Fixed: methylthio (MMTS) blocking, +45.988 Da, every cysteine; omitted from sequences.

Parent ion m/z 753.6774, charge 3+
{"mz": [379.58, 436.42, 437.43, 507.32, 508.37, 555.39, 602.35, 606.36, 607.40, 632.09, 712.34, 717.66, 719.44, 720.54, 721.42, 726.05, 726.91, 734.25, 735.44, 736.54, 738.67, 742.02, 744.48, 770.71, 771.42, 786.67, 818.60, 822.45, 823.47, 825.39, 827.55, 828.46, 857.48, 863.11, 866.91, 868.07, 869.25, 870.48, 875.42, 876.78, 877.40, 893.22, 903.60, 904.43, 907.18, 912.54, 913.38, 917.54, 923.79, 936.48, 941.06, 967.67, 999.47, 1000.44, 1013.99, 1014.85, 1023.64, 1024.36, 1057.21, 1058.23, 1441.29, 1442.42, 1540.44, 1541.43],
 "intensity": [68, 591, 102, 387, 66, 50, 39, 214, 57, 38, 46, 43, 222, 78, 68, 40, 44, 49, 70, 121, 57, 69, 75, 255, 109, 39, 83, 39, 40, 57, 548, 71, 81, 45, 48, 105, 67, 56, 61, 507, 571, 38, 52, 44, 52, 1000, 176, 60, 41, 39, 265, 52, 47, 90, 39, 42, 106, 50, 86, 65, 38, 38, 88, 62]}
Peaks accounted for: 436.42 y4, 437.43 y4+i, 507.32 y5, 508.37 y5+i, 606.36 y6, 607.40 y6+i, 719.44 y7, 720.54 y7+i, 770.71 b13(2+), 818.60 y8, 825.39 b7, 827.55 b14(2+), 868.07 b15-18(2+), 876.78 b15(2+), 912.54 b16(2+), 936.48 b8-18, 941.06 b17(2+), 1540.44 b13, 1541.43 b13+i
Potential peptides: {"DGCLNYIEENDEVLVAGFGR": "90%"}
Molecular formula: C96H147N25O34S2
Monoisotopic mass: 2257.9984 Da
Precursor error: +5.3 ppm
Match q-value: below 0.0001
Protein's organism: Bemisia tabaci
Precursor neutral mass: 2258.010 Da
Order not fixed by the main ion series: D1-I7, E8-E12, F18-R20

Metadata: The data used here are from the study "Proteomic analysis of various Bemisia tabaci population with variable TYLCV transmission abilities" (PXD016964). The sample analysed here came from Bemisia tabaci. Experimental condition: material: whole adult insects; medium: cotton seedlings. The sample was digested using trypsin. The instrument was LTQ Orbitrap Velos. Low-resolution MS/MS; allow 0.5 m/z on fragment masses.